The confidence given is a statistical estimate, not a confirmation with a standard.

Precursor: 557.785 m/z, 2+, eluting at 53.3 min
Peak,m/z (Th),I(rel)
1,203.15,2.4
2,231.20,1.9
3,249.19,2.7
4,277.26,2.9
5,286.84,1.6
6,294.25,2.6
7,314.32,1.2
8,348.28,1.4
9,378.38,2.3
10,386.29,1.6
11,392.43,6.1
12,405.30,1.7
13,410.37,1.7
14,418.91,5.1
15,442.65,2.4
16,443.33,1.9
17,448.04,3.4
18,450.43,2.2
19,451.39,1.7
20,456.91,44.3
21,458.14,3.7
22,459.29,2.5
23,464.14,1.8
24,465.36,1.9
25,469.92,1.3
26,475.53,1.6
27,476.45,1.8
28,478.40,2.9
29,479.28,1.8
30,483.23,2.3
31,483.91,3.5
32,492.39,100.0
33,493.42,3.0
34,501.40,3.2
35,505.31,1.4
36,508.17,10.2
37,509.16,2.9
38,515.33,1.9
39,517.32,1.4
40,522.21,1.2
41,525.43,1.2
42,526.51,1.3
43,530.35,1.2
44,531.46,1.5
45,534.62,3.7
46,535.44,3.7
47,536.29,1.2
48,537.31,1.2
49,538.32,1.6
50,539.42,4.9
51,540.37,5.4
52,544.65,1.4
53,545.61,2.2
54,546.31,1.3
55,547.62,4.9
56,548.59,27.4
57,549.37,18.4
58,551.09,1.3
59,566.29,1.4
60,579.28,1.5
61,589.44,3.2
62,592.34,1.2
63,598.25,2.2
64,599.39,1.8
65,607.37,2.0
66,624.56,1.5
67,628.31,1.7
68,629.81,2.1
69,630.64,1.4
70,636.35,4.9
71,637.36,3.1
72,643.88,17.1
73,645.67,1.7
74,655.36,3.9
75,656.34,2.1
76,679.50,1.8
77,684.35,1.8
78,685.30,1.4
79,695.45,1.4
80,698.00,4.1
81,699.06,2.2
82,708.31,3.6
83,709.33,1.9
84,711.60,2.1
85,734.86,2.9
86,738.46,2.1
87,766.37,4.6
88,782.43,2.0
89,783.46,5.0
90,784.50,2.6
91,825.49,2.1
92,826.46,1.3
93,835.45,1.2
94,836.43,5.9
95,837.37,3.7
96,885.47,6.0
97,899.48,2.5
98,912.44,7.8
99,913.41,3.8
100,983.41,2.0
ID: HRVDQFEAL (firm, 99%)
Modified residues: none | Molecular formula: C49H75N15O15 | Backbone bonds with an ion: 6 of 8 | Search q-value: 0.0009 | Order not shown by the fragments: H1-R2, V3-D4
Ion assignments:
ion	m/z
y2	203.15
b2-NH3	277.26
b2	294.25
b7²⁺	456.91
b8²⁺	492.39
b4	508.17
b4 isotope	509.16
prec-H2O²⁺	548.59
b5	636.35
b6-NH3	766.37
b6	783.46
b6 isotope	784.50
b7	912.44
b7 isotope	913.41

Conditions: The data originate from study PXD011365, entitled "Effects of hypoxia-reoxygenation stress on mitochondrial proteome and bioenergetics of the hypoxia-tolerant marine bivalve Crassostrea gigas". Source organism: Magallana gigas. Sample details: material: gill mitochondria; extract: phosphoprotein-enriched mitochondrial proteins. Protease for the digest: trypsin. Fragmentation mode: CID. Fragments were measured at unit resolution, so match them within 0.5 m/z.